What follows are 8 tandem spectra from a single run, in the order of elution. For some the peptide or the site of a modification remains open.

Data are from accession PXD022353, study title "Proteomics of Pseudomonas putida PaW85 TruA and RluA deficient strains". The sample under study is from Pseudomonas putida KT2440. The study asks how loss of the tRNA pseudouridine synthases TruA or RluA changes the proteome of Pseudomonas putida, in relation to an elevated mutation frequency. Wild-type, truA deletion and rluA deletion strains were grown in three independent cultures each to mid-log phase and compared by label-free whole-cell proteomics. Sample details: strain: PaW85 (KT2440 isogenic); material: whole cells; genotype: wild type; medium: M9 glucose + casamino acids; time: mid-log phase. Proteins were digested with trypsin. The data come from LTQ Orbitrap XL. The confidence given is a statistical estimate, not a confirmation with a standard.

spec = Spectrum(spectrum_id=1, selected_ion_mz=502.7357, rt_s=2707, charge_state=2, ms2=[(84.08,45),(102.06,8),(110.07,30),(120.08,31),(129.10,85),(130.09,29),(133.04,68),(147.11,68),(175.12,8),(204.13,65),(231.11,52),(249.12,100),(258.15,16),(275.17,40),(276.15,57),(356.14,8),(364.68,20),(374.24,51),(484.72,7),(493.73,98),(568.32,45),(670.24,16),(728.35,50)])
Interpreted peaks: imm(K-NH3) = 84.08 | a1 = 102.06 | imm(H) = 110.07 | imm(F) = 120.08 | y1-H2O = 129.10 | y1-NH3 = 130.09 | imm(C(cam)) = 133.04 | y1 = 147.11 | y2 = 204.13 | a2 = 249.12 | y6-NH3^2 = 276.15 | y7^2 = 364.68 | y4 = 374.24 | parent-H2O^2 = 493.73 | y6 = 568.32 | b6-H2O = 670.24 | y7 = 728.35
Possible peptides:
  EFC(cam)GHGIGK	0.90
Mods: carbamidomethylation on C3
Chemical formula: C43H65N13O13S
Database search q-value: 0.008
Organism: Pseudomonas putida

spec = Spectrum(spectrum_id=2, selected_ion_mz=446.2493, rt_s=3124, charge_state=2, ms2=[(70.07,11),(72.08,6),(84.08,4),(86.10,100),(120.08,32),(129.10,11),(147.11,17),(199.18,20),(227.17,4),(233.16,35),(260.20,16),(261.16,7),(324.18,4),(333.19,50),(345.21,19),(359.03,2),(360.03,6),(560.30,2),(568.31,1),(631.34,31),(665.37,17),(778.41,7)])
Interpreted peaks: imm(P) = 70.07 | imm(K-NH3) = 84.08 | imm(L/I) = 86.10 | imm(F) = 120.08 | y1-H2O = 129.10 | y1 = 147.11 | a2 = 233.16 | b2 = 261.16 | y3 = 345.21 | y5 = 560.30 | y6 = 631.34 | y7 = 778.41
Possible peptides:
  LFASQPTK	0.95
Mods: none
Chemical formula: C41H66N10O12
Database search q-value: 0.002
Organism: Pseudomonas putida

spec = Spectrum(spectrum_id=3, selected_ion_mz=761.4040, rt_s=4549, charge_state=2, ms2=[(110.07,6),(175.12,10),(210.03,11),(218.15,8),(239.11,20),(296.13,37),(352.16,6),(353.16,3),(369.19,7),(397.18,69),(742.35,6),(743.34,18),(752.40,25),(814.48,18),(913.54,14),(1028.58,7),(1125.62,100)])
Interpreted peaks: imm(H) = 110.07 | y2 = 218.15 | internal TH = 239.11 | b3 = 296.13 | a4 = 369.19 | b4 = 397.18 | parent-H2O^2 = 752.40 | y10 = 913.54 | y11 = 1028.58 | y12 = 1125.62
Possible peptides:
  GTHTPDAAAVGQVVAK	0.90
Mods: none
Chemical formula: C65H108N20O22
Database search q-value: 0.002
Organism: Pseudomonas putida

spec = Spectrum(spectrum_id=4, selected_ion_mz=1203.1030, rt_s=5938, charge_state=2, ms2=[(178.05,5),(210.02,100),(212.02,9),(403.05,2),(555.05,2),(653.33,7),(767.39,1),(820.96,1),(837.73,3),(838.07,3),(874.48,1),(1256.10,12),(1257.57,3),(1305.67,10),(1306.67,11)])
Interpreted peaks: no ion series assigned
Possible peptides: no confident match

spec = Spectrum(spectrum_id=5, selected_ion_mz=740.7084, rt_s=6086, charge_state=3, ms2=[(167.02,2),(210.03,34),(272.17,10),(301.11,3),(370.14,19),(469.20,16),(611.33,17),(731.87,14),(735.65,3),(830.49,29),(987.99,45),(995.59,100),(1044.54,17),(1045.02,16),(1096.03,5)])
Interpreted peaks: no ion series assigned
Possible peptides: unidentified

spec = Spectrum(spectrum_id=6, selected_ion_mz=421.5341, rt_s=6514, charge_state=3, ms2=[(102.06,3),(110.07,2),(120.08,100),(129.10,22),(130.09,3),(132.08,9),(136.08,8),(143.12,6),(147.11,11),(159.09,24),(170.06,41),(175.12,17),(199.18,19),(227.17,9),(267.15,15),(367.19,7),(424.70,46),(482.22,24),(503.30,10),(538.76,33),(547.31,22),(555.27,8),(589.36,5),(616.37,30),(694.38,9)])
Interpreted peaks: imm(E) = 102.06 | imm(W) = 159.09 | y1 = 175.12 | y5^2 = 367.19 | y6^2 = 424.70 | y7^2 = 482.22 | y8^2 = 538.76
Possible peptides:
  WIDDRSWER	0.98
Mods: none
Chemical formula: C56H79N17O17
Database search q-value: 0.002
Organism: Pseudomonas putida

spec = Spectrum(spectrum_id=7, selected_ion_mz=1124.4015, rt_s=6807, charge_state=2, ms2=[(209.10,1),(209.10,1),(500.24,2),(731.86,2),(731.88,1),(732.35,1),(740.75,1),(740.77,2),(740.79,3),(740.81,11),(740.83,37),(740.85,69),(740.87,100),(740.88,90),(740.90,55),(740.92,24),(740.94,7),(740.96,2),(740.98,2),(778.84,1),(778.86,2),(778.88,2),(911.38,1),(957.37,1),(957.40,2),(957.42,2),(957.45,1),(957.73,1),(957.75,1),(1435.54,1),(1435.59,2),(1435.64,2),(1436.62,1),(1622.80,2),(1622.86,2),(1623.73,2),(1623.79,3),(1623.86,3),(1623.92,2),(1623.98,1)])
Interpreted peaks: no ion series assigned
Possible peptides: no confident match

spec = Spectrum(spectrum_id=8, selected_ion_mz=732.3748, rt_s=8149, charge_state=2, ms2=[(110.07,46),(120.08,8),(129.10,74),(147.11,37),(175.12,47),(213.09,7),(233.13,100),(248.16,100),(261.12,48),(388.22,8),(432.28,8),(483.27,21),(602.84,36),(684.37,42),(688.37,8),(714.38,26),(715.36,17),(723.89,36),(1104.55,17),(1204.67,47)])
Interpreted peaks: no ion series assigned
Possible peptides: unidentified